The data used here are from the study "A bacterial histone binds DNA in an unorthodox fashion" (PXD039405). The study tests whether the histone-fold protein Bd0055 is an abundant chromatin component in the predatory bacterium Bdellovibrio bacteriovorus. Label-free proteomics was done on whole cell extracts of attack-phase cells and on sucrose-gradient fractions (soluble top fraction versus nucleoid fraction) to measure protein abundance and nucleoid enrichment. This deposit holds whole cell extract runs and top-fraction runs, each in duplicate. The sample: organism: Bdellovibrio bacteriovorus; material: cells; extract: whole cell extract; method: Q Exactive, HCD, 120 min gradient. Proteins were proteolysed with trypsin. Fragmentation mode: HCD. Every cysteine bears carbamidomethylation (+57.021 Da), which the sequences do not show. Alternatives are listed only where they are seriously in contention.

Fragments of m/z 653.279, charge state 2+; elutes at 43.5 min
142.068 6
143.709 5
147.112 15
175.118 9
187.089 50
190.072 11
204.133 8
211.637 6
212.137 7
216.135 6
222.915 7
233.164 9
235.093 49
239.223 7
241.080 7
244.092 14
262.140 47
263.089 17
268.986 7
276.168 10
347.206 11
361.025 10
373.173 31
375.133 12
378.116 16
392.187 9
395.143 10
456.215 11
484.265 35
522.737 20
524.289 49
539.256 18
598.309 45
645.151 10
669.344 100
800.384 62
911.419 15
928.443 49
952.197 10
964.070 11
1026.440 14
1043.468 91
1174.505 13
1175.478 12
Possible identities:
* MMDQMANHATR, 99%
Modified residues: none
Formula: C50H84N18O17S3
Intensity explained: 61%
Bonds covered: 10 of 10
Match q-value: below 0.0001
Neutral mass: 1304.543 Da
Residues whose order the peaks leave open: none
Fragment matches: 175.118 is y1, 235.093 is a2, 244.092 is DQ internal, 263.089 is b2, 276.168 is y2, 347.206 is y3, 375.133 is MDQ internal, 378.116 is b3, 392.187 is y7-NH3++, 456.215 is y8-NH3++, 484.265 is y4, 598.309 is y5, 669.344 is y6, 800.384 is y7, 911.419 is y8-NH3, 928.443 is y8, 1026.440 is y9-NH3, 1043.468 is y9, 1174.505 is y10